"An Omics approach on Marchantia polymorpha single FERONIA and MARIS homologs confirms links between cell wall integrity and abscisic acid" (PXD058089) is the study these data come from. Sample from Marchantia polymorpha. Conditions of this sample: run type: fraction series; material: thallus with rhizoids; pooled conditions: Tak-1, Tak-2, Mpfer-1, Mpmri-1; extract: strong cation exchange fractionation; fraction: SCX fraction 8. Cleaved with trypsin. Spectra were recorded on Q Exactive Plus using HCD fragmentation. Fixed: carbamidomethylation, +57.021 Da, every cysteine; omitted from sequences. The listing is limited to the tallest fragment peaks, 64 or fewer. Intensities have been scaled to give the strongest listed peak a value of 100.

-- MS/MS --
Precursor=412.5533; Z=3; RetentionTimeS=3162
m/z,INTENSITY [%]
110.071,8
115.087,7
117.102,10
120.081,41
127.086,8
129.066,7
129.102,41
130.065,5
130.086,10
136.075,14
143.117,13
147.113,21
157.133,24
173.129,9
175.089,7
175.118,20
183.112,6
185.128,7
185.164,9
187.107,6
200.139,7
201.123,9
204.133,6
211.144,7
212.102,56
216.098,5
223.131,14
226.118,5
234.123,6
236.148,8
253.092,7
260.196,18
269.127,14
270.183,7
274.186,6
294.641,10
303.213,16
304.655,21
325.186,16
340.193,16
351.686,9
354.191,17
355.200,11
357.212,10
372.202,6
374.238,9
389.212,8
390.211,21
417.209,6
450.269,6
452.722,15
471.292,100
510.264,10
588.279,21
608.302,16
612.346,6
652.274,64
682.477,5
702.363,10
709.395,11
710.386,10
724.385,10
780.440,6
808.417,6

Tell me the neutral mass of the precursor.
The expression (m/z − 1.00728) × 3 evaluates to 1234.638 Da.

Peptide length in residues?
10 residues.

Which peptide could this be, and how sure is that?
KNFM[+15.9949]DLPNIK
Conf.: almost certain
Alternatives: nothing close

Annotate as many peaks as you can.
120.08  imm. F
129.10  y(1)-H2O
130.09  y(1)-NH3
147.11  y(1)
226.12  b(2)-NH3
236.15  y(4)++
260.20  y(2)
269.13  b(4)++
325.19  int LPN
357.21  y(3)-NH3
372.20  b(3)-H2O
374.24  y(3)
390.21  b(3)
471.29  y(4)
588.28  b(5)-CH4SO
652.27  b(5)

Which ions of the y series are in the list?
y1, y2, y3 and y4.

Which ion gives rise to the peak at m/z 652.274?
m/z 652.274 is b(5): the first 5 residues (KNFMD), charge 1+.

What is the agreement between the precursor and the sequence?
Theoretical m/z 412.5533; mass error +0.1 ppm.